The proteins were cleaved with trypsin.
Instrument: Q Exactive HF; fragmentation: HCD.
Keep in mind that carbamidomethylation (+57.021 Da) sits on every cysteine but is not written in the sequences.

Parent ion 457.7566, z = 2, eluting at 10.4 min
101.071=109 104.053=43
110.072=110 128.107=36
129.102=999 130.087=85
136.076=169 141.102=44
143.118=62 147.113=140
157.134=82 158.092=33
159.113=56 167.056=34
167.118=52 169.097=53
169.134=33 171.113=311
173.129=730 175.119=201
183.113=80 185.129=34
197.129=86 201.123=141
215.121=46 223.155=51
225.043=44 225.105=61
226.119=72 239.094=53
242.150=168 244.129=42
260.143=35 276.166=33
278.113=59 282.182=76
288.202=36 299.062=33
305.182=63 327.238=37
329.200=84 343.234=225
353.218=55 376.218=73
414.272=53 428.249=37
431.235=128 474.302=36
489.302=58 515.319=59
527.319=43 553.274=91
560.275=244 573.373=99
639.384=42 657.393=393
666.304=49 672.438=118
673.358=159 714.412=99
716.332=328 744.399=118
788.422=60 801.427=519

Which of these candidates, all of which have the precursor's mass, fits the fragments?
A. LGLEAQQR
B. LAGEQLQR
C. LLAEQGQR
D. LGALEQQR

Candidate D: LGALEQQR.

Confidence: confident
Interpreted peaks: 175.119 [y1], 431.235 [y3], 560.275 [y4], 673.358 [y5], 744.399 [y6], 801.427 [y7], 171.113 [b2], 242.150 [b3], 158.092 [y1-NH3], 143.118 [a2], 101.071 [Imm-Q]